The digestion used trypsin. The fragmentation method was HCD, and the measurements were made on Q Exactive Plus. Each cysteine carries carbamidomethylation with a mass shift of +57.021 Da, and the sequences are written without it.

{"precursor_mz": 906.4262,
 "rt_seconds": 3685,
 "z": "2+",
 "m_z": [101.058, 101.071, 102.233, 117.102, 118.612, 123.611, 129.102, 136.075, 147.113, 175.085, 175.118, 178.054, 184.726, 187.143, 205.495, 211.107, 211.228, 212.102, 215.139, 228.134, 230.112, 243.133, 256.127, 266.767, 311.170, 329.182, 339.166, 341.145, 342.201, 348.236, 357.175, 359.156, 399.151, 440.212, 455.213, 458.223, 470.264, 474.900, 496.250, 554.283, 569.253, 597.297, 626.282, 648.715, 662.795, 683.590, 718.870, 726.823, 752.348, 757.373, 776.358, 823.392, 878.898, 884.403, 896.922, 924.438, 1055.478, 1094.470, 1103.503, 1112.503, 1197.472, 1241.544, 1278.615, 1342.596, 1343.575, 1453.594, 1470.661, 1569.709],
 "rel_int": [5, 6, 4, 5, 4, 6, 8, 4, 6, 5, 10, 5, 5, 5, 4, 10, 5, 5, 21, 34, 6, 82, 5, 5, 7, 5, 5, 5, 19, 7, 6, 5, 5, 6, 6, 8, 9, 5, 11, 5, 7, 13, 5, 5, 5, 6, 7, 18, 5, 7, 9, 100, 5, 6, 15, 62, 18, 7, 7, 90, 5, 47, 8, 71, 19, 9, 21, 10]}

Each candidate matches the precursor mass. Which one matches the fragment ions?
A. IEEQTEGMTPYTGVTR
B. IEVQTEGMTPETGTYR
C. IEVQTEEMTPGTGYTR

It is B, IEVQTEGMTPETGTYR. The matched b and y ions number 3 for A, 15 for B and 11 for C.

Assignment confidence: confident, 99%
Ions assigned:
101.071 imm(Q)
136.075 imm(Y)
175.118 y1
212.102 int. QT-H2O
215.139 a2
228.134 int. VQ
230.112 int. QT
243.133 b2
311.170 int. VQT-H2O
329.182 int. VQT
339.166 int. EVQ-H2O
341.145 int. QTE-H2O
342.201 b3
357.175 int. EVQ
359.156 int. QTE
458.223 int. EVQT
470.264 b4
496.250 y4
554.283 b5-NH3
597.297 y5
662.795 y12-H2O^2
726.823 y13-H2O^2
757.373 b7
776.358 y14-H2O^2
823.392 y7
924.438 y8
1055.478 y9
1112.503 y10
1241.544 y11
1342.596 y12
1470.661 y13
1569.709 y14